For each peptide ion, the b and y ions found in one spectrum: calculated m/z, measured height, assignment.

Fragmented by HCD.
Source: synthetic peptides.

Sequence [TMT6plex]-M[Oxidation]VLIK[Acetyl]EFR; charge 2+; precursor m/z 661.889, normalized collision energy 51
peak_mz:175.119; ab:999; annotation:y1+,
peak_mz:322.187; ab:809; annotation:y2+,
peak_mz:377.206; ab:160; annotation:b1+,
peak_mz:451.230; ab:70; annotation:y3+,
peak_mz:476.274; ab:110; annotation:b2+,
peak_mz:589.358; ab:60; annotation:b3+,
peak_mz:621.336; ab:70; annotation:y4+,
peak_mz:734.420; ab:30; annotation:y5+,
peak_mz:946.572; ab:50; annotation:y7+

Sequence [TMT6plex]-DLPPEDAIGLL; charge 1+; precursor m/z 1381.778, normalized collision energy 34
peak_mz:345.197; ab:969; annotation:b1+,
peak_mz:458.281; ab:999; annotation:b2+,
peak_mz:555.334; ab:440; annotation:b3+,
peak_mz:781.429; ab:200; annotation:b5+,
peak_mz:827.451; ab:50; annotation:y8+,
peak_mz:896.456; ab:839; annotation:b6+,
peak_mz:924.504; ab:679; annotation:y9+,
peak_mz:967.493; ab:460; annotation:b7+,
peak_mz:1080.578; ab:330; annotation:b8+,
peak_mz:1137.599; ab:290; annotation:b9+,
peak_mz:1250.683; ab:150; annotation:b10+

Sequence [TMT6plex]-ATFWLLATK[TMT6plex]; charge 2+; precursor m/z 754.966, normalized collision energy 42
peak_mz:301.207; ab:809; annotation:b1+,
peak_mz:376.276; ab:669; annotation:y1+,
peak_mz:402.255; ab:969; annotation:b2+,
peak_mz:477.323; ab:619; annotation:y2+,
peak_mz:548.361; ab:739; annotation:y3+,
peak_mz:549.323; ab:999; annotation:b3+,
peak_mz:661.445; ab:599; annotation:y4+,
peak_mz:735.403; ab:889; annotation:b4+,
peak_mz:774.529; ab:360; annotation:y5+,
peak_mz:848.487; ab:689; annotation:b5+,
peak_mz:960.608; ab:190; annotation:y6+,
peak_mz:961.571; ab:310; annotation:b6+,
peak_mz:1032.608; ab:150; annotation:b7+,
peak_mz:1107.676; ab:60; annotation:y7+,
peak_mz:1133.656; ab:20; annotation:b8+,
peak_mz:1208.724; ab:40; annotation:y8+

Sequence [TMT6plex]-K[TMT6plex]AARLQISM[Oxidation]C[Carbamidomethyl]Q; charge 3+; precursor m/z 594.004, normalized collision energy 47
peak_mz:147.076; ab:914; annotation:y1+,
peak_mz:294.218; ab:152; annotation:b1++,
peak_mz:307.107; ab:423; annotation:y2+,
peak_mz:329.736; ab:152; annotation:b2++,
peak_mz:365.255; ab:220; annotation:b3++,
peak_mz:443.305; ab:626; annotation:b4++,
peak_mz:499.847; ab:847; annotation:b5++,
peak_mz:563.877; ab:999; annotation:b6++,
peak_mz:587.428; ab:169; annotation:b1+,
peak_mz:620.419; ab:288; annotation:b7++,
peak_mz:658.465; ab:51; annotation:b2+,
peak_mz:663.935; ab:525; annotation:b8++,
peak_mz:729.502; ab:85; annotation:b3+,
peak_mz:1126.746; ab:68; annotation:b6+

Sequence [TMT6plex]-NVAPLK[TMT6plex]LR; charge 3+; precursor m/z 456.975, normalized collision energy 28
peak_mz:175.119; ab:979; annotation:y1+,
peak_mz:288.203; ab:40; annotation:y2+,
peak_mz:344.213; ab:200; annotation:b1+,
peak_mz:428.303; ab:200; annotation:y5++,
peak_mz:443.282; ab:599; annotation:b2+,
peak_mz:463.821; ab:180; annotation:y6++,
peak_mz:513.355; ab:210; annotation:y7++,
peak_mz:514.319; ab:509; annotation:b3+,
peak_mz:541.360; ab:999; annotation:b6++,
peak_mz:597.902; ab:969; annotation:b7++

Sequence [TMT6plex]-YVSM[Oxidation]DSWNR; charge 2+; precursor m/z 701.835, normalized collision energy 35
peak_mz:175.119; ab:380; annotation:y1+,
peak_mz:289.162; ab:50; annotation:y2+,
peak_mz:393.234; ab:490; annotation:b1+,
peak_mz:475.241; ab:60; annotation:y3+,
peak_mz:492.302; ab:260; annotation:b2+,
peak_mz:562.273; ab:999; annotation:y4+,
peak_mz:579.334; ab:130; annotation:b3+,
peak_mz:677.300; ab:70; annotation:y5+,
peak_mz:726.369; ab:20; annotation:b4+,
peak_mz:841.396; ab:70; annotation:b5+,
peak_mz:911.368; ab:20; annotation:y7+,
peak_mz:928.428; ab:50; annotation:b6+,
peak_mz:1010.436; ab:10; annotation:y8+

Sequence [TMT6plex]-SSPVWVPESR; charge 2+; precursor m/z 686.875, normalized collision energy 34
peak_mz:175.119; ab:230; annotation:y1+,
peak_mz:262.151; ab:999; annotation:y2+,
peak_mz:317.202; ab:270; annotation:b1+,
peak_mz:404.234; ab:340; annotation:b2+,
peak_mz:488.246; ab:240; annotation:y4+,
peak_mz:587.315; ab:70; annotation:y5+,
peak_mz:600.355; ab:230; annotation:b4+,
peak_mz:773.394; ab:70; annotation:y6+,
peak_mz:786.435; ab:250; annotation:b5+,
peak_mz:872.462; ab:20; annotation:y7+,
peak_mz:885.503; ab:230; annotation:b6+,
peak_mz:969.515; ab:150; annotation:y8+,
peak_mz:1056.547; ab:70; annotation:y9+,
peak_mz:1111.599; ab:90; annotation:b8+,
peak_mz:1198.631; ab:20; annotation:b9+

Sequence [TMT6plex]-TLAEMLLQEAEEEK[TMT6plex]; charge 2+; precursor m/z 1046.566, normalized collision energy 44
peak_mz:331.218; ab:729; annotation:b1+,
peak_mz:376.276; ab:410; annotation:y1+,
peak_mz:444.302; ab:519; annotation:b2+,
peak_mz:505.318; ab:210; annotation:y2+,
peak_mz:515.339; ab:480; annotation:b3+,
peak_mz:634.361; ab:160; annotation:y3+,
peak_mz:644.382; ab:999; annotation:b4+,
peak_mz:763.404; ab:70; annotation:y4+,
peak_mz:775.422; ab:579; annotation:b5+,
peak_mz:834.441; ab:110; annotation:y5+,
peak_mz:888.506; ab:310; annotation:b6+,
peak_mz:963.483; ab:60; annotation:y6+,
peak_mz:1001.590; ab:90; annotation:b7+,
peak_mz:1091.542; ab:30; annotation:y7+,
peak_mz:1129.649; ab:20; annotation:b8+,
peak_mz:1204.626; ab:50; annotation:y8+,
peak_mz:1258.691; ab:20; annotation:b9+,
peak_mz:1317.710; ab:10; annotation:y9+,
peak_mz:1448.750; ab:10; annotation:y10+

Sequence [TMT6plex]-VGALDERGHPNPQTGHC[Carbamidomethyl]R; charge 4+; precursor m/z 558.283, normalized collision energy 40
peak_mz:175.119; ab:350; annotation:y1+,
peak_mz:236.608; ab:30; annotation:y3++,
peak_mz:265.119; ab:30; annotation:y4++,
peak_mz:329.239; ab:160; annotation:b1+,
peak_mz:335.150; ab:100; annotation:y2+,
peak_mz:386.260; ab:120; annotation:b2+,
peak_mz:388.882; ab:30; annotation:b9+++,
peak_mz:428.198; ab:200; annotation:y7++,
peak_mz:457.297; ab:240; annotation:b3+,
peak_mz:459.247; ab:90; annotation:b11+++,
peak_mz:472.209; ab:90; annotation:y3+,
peak_mz:485.780; ab:150; annotation:b7++,
peak_mz:514.290; ab:260; annotation:b8++,
peak_mz:529.230; ab:260; annotation:y4+,
peak_mz:582.820; ab:999; annotation:b9++,
peak_mz:630.278; ab:789; annotation:y5+,
peak_mz:685.408; ab:819; annotation:b5+,
peak_mz:688.368; ab:340; annotation:b11++,
peak_mz:758.336; ab:230; annotation:y6+,
peak_mz:814.451; ab:80; annotation:b6+,
peak_mz:855.389; ab:689; annotation:y7+